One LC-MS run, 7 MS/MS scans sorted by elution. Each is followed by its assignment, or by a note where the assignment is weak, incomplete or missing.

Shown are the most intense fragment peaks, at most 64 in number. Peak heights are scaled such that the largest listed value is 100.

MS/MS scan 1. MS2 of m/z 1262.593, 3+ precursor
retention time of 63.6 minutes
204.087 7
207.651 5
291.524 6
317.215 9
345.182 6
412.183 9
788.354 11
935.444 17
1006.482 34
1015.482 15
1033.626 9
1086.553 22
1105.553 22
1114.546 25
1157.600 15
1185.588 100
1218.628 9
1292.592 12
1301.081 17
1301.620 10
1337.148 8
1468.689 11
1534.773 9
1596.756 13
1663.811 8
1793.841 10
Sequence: STRPGSSDINVAPGEQGPDQEETNTLVANTSNSN[+0.9840]GLK
Match confidence: 75%
Competing matches: STRPGSSDINVAPGEQGPDQEETNTLVANTSN[+0.9840]SNGLK 5%; STRPGSSDINVAPGEQGPDQEETNTLVAN[+0.9840]TSNSNGLK 5%
Same sequence; the site is what is uncertain.
Protein match: Proton-coupled zinc antiporter SLC30A1 (SLC30A1, Q9Y6M5)
Taxon: Homo sapiens
Peak assignments for the first candidate:
ion	m/z
b12	1185.588
y10	1006.482
b11	1114.546
a11	1086.553
y11	1105.553
y9	935.444
y25^2+	1301.081
b10	1015.482
b16	1596.756
y25-17^2+	1292.592
b15	1468.689
b8	788.354
y3	317.215
y12	1218.628
internal PGEQ	412.183
y15	1534.773
y16	1663.811
b3	345.182

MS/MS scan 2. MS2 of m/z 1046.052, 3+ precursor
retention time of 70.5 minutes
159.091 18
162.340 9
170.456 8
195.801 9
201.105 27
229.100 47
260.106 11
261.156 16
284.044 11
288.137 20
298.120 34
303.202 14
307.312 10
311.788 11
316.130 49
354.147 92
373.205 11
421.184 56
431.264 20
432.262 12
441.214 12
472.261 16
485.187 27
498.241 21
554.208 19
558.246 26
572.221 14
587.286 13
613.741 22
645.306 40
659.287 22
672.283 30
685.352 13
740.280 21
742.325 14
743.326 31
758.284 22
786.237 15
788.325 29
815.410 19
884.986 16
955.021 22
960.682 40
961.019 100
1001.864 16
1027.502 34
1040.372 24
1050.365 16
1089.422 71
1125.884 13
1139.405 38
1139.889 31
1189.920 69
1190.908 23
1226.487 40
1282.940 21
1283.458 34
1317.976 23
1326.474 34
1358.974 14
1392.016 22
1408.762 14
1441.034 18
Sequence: C[+39.9949]IPMSWTC[+57.0215]DKEDDC[+57.0215]EHGEDETHC[+57.0215]NK
Match confidence: 70%
Peak assignments:
ion	m/z
y23^3+ isotope	961.019
b3	354.147
y9	1089.422
y19^2+	1189.920
y3	421.184
internal PMS	316.130
a2	229.100
y23^3+	960.682
y10	1226.487
y18^2+	1139.405
y21^2+	1326.474
internal PMS-18	298.120
y6	788.325
b4	485.187
y4	558.246
precursor-17^3+	1040.372
y21-17^2+	1317.976
y10^2+	613.741
y12^2+	758.284
y5	659.287
y22^2+	1392.016
b6-18	740.280
b5-18	554.208
imm. W	159.091
y2	261.156
y16^2+	1001.864
b5	572.221

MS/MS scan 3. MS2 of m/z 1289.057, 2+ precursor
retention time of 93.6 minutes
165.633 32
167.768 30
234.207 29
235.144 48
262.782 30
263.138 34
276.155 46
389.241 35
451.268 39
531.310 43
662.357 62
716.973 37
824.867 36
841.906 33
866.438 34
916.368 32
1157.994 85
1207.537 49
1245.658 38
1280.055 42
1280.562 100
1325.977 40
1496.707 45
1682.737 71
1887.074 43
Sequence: YVGEGMEEGEFSEAREDMAALEK
Match confidence: 90%
Matched intensity: 59%
Order taken from the database: G3-E8, G9-E10, F11-D17, E22-K23
Peak assignments:
ion	m/z
precursor-17^2+	1280.562
y21^2+	1157.994
y15	1682.737
y6	662.357
y22^2+	1207.537
a2	235.144
y2	276.155
y13	1496.707
y5	531.310
precursor-18^2+	1280.055
y3	389.241
b2	263.138

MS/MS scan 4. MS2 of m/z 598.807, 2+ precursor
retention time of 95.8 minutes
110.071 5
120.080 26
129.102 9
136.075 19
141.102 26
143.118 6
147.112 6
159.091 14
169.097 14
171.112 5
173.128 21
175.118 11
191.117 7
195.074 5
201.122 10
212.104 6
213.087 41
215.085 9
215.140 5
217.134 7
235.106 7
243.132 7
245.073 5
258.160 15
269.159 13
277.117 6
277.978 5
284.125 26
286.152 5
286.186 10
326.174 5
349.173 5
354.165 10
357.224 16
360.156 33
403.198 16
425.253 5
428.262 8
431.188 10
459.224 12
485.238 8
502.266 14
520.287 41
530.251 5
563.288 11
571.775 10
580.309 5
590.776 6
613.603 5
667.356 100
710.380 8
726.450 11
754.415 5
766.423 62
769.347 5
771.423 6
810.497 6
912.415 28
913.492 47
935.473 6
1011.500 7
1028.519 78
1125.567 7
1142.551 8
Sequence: APDFVFYAPR[+14.0157]
Match confidence: 70%
Peak assignments:
ion	m/z
y5	667.356
y8	1028.519
y6	766.423
y7	913.492
internal PD	213.087
y4	520.287
internal PDF	360.156
a2	141.102
b3	284.125
imm. F	120.080
imm. Y	136.075
a4	403.198
y3	357.224
b2	169.097
y2-17	269.159
internal PDFV	459.224
y9^2+	563.288
b4	431.188
y2	286.186
internal YA	235.106
y8-17	1011.500
y9	1125.567

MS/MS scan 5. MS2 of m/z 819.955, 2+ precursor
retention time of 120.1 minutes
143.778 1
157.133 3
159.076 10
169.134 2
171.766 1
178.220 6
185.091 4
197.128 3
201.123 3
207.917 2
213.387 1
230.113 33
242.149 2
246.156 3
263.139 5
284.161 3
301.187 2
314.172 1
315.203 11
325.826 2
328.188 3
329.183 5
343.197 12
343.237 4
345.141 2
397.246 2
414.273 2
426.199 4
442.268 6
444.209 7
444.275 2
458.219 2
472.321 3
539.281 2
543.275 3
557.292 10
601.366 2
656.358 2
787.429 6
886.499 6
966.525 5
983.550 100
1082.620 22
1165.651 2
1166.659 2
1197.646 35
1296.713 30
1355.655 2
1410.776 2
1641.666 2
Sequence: TGAIVDVPVGEELLGR[+14.0157]
Match confidence: 85%
Matched intensity: 81%
Protein match: ATP synthase F(1) complex subunit alpha, mitochondrial (ATP5F1A, P25705)
Taxon: Homo sapiens
Order taken from the database: T1-G2, G10-E11, G15-R16
Peak assignments:
ion	m/z
y9	983.550
y11	1197.646
b3	230.113
y12	1296.713
y10	1082.620
b4	343.197
a4	315.203
b6	557.292
b2	159.076
b5	442.268
y8	886.499
y7	787.429
y9-17	966.525
internal IVD	328.188
internal VP	197.128
y2	246.156
y4	472.321
y5	601.366
internal GAI	242.149
b6-18	539.281
b7	656.358
internal VP-28	169.134
a5	414.273
internal VDV	314.172

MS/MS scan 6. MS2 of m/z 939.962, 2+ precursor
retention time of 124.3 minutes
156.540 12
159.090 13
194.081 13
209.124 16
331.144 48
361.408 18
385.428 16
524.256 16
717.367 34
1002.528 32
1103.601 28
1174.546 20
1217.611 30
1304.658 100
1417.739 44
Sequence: AVC[+57.0215]MLSNTTAIAE[+14.0157]AWAR
Match confidence: 25%
Competing matches: AVC[+57.0215]MLSNTTAIAEAWAR[+14.0157] 10%
Same sequence; the site is what is uncertain.
Peak assignments for the first candidate:
ion	m/z
y12	1304.658
b3	331.144
y13	1417.739
y6	717.367
y9	1002.528
y11	1217.611
y10	1103.601
imm. W	159.090

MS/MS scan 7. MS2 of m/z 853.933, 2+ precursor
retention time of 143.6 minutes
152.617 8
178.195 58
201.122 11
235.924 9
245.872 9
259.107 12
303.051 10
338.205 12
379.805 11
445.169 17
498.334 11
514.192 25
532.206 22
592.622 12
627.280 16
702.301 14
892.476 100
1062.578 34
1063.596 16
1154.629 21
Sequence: [-18.0106]-EFADSLGIPFLETSAK
Match confidence: 40%
Peak assignments:
ion	m/z
y8	892.476
y10	1062.578
b5-18	514.192
b5	532.206
b4	445.169
b6-18	627.280
b7	702.301
b2	259.107
y2-17	201.122

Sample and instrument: Species: Homo sapiens. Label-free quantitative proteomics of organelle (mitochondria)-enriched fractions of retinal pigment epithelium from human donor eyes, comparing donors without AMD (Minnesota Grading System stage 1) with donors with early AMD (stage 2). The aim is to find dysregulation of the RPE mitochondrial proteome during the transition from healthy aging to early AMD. Sample conditions: material: retinal pigment epithelium, organelle-enriched fraction; clinical group: early AMD (Minnesota Grading System stage 2). Proteins were subjected to digestion with trypsin. Note that the instrument was Orbitrap Fusion Lumos.